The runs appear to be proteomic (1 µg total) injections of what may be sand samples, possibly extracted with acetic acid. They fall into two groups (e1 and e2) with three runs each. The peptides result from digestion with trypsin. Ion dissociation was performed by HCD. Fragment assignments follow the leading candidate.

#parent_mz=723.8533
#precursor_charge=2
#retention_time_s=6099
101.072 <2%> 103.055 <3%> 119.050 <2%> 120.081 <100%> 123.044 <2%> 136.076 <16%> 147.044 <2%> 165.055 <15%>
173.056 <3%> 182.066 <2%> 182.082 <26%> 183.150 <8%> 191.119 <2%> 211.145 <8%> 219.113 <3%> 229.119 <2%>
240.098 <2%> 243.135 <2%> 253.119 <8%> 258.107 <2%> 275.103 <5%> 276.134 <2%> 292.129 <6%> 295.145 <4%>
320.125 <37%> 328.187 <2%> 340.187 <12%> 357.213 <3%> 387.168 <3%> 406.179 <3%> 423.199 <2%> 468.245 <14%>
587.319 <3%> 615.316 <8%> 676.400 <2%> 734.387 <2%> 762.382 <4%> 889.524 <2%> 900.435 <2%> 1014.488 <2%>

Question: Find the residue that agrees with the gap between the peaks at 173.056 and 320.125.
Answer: The gap equals 147.069 and corresponds to phenylalanine (F), which has a residue mass of 147.068.

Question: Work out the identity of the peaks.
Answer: 182.082 (y1 +Y), 253.119 (y2 +A), 1014.488 (y8), 173.056 (b2 +DG), 320.125 (b3 +F), 292.129 (a3), 183.150 (int(IP-CO)), 191.119 (int(FA-CO)), 211.145 (int(IP)), 219.113 (int(FA)), 240.098 (int(EQ-H2O)), 243.135 (int(LE)), 258.107 (int(EQ)), 276.134 (int(QF)), 295.145 (int(FF)), 340.187 (int(PLE)), 468.245 (int(PLEQ)), 615.316 (int(PLEQF)), 762.382 (int(PLEQFF)), 101.072 (imm(Q)), 120.081 (imm(F)), 136.076 (imm(Y))

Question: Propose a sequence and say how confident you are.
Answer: DGFIPLEQFFAY
Certainty: 99%

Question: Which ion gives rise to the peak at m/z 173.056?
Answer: The ion observed at m/z 173.056 is b2. It represents the first 2 residues (DG), charge 1+.

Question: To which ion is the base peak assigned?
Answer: m/z 120.081 corresponds to imm(F), i.e. the immonium ion of phenylalanine.

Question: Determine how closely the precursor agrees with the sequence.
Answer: theoretical_mz=723.8506; error=+3.7 ppm.